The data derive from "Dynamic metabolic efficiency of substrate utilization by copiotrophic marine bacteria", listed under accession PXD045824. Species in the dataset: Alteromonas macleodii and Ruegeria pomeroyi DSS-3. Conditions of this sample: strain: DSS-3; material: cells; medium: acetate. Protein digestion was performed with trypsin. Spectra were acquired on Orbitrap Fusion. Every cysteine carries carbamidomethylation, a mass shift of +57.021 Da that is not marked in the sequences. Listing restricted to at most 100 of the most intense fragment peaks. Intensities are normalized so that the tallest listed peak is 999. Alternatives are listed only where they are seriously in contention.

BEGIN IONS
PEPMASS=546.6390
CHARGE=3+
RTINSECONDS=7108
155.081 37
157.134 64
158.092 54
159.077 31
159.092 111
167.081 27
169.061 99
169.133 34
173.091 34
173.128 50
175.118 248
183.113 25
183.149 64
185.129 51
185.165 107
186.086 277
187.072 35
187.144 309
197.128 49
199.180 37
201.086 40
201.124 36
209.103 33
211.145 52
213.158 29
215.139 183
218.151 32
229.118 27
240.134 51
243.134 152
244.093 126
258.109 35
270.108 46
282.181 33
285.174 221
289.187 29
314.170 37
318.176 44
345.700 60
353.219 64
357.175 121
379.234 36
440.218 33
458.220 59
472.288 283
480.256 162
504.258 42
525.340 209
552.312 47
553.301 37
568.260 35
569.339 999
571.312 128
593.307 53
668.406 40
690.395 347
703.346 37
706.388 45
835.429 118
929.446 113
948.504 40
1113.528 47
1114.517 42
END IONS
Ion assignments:
ion	m/z
y6	690.395
y1	175.118
y4	480.256
b8	835.429
y6 2+	345.700
y1-NH3	158.092
b6	593.307
b7	706.388
b9	948.504
b2	209.103
Potential peptides:
- AHVDGILEIPLASFR [0.99]
Mods: none
Share of listed intensity explained: 19%
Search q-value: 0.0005
Protein: Malate synthase G (glcB, Q5LPK9)
Species: Ruegeria pomeroyi
Measured neutral mass: 1636.895 Da
Order not fixed by the main ion series: A1-H2, V3-I6, P10-L11, A12-F14